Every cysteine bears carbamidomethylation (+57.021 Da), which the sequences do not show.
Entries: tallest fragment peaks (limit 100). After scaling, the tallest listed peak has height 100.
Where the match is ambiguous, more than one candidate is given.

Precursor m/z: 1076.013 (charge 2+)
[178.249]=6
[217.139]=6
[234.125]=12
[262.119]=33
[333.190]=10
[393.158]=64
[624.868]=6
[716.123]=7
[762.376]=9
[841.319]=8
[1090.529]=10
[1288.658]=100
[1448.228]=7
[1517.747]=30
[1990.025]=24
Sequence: NFMIQGGDPTGTGLGGESVWK (probable)
PTMs: none; Calculated monoisotopic mass: 2150.0103 Da; Explained intensity: 78%; Bonds covered: 6 of 20; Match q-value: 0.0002; Neutral mass: 2150.011 Da
Fragment ions: 234.125 is a2 | 262.119 is b2 | 333.190 is y2 | 393.158 is b3 | 762.376 is y7 | 1288.658 is y13 | 1517.747 is y16

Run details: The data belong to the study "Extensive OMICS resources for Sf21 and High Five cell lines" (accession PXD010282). The study covers Spodoptera frugiperda and Trichoplusia ni. Experimental condition: strain: High Five; material: cells; extract: tryptic peptides, high pH reversed-phase prefractionated; method: MaxQuant Andromeda peak list, HCD FTMS. Digest: trypsin. These are deconvoluted peaks, so an ion of higher charge, the precursor included, can appear at its 1+ m/z.